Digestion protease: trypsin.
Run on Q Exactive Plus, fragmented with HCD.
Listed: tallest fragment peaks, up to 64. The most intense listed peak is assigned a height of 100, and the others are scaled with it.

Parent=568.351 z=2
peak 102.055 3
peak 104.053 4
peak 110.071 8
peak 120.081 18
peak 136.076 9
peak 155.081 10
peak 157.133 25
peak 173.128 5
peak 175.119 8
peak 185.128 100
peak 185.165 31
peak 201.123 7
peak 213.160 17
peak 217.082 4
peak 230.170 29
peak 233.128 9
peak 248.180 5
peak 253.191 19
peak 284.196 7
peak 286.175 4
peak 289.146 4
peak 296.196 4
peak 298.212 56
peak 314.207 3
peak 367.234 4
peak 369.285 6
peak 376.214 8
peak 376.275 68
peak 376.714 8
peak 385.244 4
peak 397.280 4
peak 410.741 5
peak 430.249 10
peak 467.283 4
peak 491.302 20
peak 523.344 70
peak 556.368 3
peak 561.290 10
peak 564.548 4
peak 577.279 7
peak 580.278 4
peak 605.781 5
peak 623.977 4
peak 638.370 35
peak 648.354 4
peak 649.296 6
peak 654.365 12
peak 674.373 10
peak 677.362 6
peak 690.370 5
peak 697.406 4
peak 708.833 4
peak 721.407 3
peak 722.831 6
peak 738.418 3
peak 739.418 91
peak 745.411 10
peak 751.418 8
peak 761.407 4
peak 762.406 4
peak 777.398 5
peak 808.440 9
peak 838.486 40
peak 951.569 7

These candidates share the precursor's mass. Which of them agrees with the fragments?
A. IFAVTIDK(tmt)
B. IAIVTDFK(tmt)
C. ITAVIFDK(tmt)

Choice B (IAIVTDFK(tmt)). Tally of matched b and y ions: 2 for A, 9 for B and 5 for C.

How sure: very high, 99%
Peak identities:
120.08: Imm-F
157.13: a2
173.13: internal VT-CO
185.13: b2
185.17: internal IV-CO
201.12: internal VT
213.16: internal IV
217.08: internal TD
230.17: intact tag
284.20: internal AIV
296.20: internal IVT-H2O
298.21: b3
314.21: internal IVT
369.29: a4
376.28: y1
385.24: internal AIVT
397.28: b4
410.74: y5-H2O 2+
467.28: y6-H2O 2+
523.34: y2
638.37: y3
721.41: y4-H2O
739.42: y4
838.49: y5
951.57: y6